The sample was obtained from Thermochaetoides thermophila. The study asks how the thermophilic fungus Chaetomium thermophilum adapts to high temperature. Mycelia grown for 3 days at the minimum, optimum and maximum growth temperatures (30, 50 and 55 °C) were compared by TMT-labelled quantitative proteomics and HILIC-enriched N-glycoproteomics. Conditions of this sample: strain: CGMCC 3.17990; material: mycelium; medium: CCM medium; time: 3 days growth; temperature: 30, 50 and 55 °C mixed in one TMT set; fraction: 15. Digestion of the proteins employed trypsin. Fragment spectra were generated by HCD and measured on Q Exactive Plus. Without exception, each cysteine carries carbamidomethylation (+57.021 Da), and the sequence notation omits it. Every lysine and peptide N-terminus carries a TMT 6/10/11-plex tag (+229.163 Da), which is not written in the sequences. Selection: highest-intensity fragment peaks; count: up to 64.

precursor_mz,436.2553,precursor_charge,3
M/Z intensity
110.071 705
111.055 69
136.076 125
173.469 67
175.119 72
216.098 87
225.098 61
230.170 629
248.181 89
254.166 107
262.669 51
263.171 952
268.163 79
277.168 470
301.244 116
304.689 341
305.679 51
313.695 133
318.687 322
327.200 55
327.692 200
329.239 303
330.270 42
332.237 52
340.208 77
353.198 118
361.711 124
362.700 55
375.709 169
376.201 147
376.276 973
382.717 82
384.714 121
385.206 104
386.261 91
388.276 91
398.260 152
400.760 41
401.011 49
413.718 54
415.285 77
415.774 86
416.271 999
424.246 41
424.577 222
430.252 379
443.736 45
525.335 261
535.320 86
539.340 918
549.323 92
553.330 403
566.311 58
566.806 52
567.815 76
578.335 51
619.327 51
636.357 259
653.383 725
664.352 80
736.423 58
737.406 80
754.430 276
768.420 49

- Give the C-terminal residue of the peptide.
  Lysine, symbol K.

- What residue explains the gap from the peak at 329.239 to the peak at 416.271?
  The spacing of 87.032 matches serine (S), whose residue mass is 87.032.

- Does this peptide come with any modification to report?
  No, none to report.

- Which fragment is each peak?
  416.271 = b2 | 376.276 = y1 | 539.340 = y2 | 653.383 = y3 | 110.071 = immonium H | 230.170 = tag ion | 277.168 = b3++ | 553.330 = b3 | 430.252 = prec-H2O+++ | 318.687 = b4-H2O++ | 329.239 = b1 | 754.430 = y4 | 525.335 = a3 | 327.692 = b4++ | 375.709 = b5-H2O++ | 398.260 = b2-H2O | 376.201 = b5-NH3++ | 136.076 = immonium Y | 384.714 = b5++ | 301.244 = a1 | 388.276 = a2 | 216.098 = int. TN | 535.320 = b3-H2O | 737.406 = y4-NH3 | 268.163 = b3-H2O++ | 225.098 = int. SH | 736.423 = y4-H2O | 768.420 = b5

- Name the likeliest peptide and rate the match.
  VSHTNYK
Conf.: 0.99

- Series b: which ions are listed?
  b1, b2, b3, b4 and b5.